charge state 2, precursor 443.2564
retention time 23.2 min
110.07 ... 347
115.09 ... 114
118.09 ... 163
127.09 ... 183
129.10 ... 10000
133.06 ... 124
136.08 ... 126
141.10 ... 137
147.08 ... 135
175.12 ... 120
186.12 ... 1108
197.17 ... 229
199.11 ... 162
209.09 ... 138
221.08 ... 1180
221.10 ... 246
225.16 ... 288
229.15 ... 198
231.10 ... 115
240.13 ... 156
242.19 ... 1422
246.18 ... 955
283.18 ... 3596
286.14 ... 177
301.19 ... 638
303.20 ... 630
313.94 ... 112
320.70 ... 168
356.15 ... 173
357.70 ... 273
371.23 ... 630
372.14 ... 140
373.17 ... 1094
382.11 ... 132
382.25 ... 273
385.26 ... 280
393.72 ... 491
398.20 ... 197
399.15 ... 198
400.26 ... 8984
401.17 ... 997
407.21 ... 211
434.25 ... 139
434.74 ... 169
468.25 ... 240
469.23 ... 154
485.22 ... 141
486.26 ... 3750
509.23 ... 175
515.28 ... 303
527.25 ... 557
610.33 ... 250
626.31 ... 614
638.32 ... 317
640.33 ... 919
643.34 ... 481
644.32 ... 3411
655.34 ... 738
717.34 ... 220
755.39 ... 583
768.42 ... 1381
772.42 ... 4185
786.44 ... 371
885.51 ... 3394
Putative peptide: LKEDPGKV
Probability: 99%
Molecular formula: C39H68N10O13 | Mass error: +1.7 ppm | Protein: Glutamine--tRNA ligase (QARS1, P47897) | Protein positions: 768-775 | Organism: Homo sapiens | Neutral mass: 884.498 Da
Peaks accounted for:
118.09 y(1)
186.12 int. GK
225.16 b(2)-NH3
229.15 y(2)-NH3
242.19 b(2)
246.18 y(2)
283.18 int. PGK
303.20 y(3)
371.23 b(3)
373.17 int. KED
382.25 y(4)-H2O
398.20 int. DPGK
399.15 int. EDPG
400.26 y(4)
434.25 precursor-H2O 2+
434.74 precursor-NH3 2+
468.25 b(4)-H2O
469.23 b(4)-NH3
486.26 b(4)
515.28 y(5)
626.31 y(6)-H2O
640.33 b(6)
644.32 y(6)
755.39 y(7)-NH3
768.42 b(7)
772.42 y(7)
885.51 precursor

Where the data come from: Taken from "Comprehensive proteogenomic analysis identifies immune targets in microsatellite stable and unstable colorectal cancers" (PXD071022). In terms of species, the sample is from Homo sapiens. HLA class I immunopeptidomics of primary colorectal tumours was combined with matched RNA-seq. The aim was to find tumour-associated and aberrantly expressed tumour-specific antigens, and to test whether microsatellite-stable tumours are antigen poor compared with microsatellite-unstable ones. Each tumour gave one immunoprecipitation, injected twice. Sample conditions: material: primary tumor tissue (colon); clinical group: colorectal adenocarcinoma; extract: HLA class I peptides (W6/32 immunoprecipitation). Enzyme field: none; sample not digested. Instrument: Orbitrap Ascend.